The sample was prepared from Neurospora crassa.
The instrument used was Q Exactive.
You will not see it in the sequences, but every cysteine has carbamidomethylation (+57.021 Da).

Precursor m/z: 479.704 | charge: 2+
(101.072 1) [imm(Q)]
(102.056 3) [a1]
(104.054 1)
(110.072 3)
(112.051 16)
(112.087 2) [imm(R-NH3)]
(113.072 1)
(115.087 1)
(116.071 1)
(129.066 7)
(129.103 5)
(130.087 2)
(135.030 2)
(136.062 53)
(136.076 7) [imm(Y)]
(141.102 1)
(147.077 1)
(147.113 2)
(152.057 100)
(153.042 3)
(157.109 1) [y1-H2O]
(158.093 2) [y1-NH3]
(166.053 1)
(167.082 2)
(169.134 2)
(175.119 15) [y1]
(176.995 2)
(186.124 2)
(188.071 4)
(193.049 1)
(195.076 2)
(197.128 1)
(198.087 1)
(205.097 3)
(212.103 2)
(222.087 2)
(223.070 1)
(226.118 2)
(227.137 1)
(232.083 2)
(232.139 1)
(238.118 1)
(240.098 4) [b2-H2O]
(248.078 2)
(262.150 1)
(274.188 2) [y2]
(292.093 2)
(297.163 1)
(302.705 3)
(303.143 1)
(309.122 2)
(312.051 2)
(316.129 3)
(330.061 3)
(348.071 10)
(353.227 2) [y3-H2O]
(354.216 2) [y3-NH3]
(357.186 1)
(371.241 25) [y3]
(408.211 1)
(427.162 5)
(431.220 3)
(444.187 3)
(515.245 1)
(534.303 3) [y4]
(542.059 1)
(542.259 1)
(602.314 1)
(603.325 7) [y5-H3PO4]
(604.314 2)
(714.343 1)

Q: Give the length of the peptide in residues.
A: Residues: 7.

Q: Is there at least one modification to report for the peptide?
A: Yes. What should be reported: phosphorylation on S3.

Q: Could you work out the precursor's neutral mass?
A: Computed: 957.393 Da. Method: (m/z − 1.00728) × 2.

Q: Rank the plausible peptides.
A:
1) EQS(ph)YPVR: secure, 99%

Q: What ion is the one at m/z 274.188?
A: m/z 274.188, ion y2, the last 2 residues (VR), charge 1+.